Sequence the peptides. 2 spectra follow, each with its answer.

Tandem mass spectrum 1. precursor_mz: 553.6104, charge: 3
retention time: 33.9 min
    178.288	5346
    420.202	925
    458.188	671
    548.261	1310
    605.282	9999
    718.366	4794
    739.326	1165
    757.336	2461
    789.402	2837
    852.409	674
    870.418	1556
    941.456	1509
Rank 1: GPSTDLGELALGQNMR (90%)
Peaks accounted for:
y3 420.20
b5 458.19
y4 548.26
y5 605.28
y6 718.37
b8-18 739.33
b8 757.34
y7 789.40
b9-18 852.41
b9 870.42
b10 941.46

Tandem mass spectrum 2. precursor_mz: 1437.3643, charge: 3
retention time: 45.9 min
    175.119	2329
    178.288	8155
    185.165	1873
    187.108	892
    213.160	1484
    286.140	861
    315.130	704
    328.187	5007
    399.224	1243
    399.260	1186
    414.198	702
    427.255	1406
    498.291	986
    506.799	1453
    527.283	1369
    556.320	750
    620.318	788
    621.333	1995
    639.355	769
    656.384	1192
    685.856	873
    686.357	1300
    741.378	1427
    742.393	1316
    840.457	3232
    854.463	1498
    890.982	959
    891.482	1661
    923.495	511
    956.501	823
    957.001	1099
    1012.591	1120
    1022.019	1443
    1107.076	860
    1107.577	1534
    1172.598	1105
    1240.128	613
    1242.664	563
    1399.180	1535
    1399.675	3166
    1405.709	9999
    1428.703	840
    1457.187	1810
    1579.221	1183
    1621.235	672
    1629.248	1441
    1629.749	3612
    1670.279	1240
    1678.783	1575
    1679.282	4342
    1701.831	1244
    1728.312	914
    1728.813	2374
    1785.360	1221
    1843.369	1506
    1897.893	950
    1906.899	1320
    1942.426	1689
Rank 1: LVDVAQDLVVTEDDC(cam)GTHEGIMMTPVIEGGDVKEPLRDR selected as M+1 (99%)
Peaks accounted for:
y1 175.12
a2 185.17
b2 213.16
int. DVA 286.14
int. AQD 315.13
b3 328.19
int. VIEG 399.22
a4 399.26
int. DVAQ 414.20
b4 427.26
b5 498.29
y8(2+) 506.80
y11(2+) 621.33
y5-17 639.36
y5 656.38
y12(2+) 685.86
y12(2+) iso1 686.36
b7 741.38
y13(2+) 742.39
y15(2+) 840.46
b8 854.46
y16(2+) 890.98
y16(2+) iso1 891.48
y17(2+) 956.50
y17(2+) iso1 957.00
y8 1012.59
y18(2+) 1022.02
y20(2+) 1107.08
y20(2+) iso1 1107.58
y22(2+) 1240.13
y25(2+) 1399.18
y25(2+) iso1 1399.68
y29(2+) 1629.25
y29(2+) iso1 1629.75
y30-17(2+) 1670.28
y30(2+) 1678.78
y30(2+) iso1 1679.28
y31(2+) 1728.31
y31(2+) iso1 1728.81
y34-17(2+) 1897.89

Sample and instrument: The sample derives from Escherichia coli. Protein cleavage by trypsin. For these measurements the instrument was Orbitrap Fusion Lumos.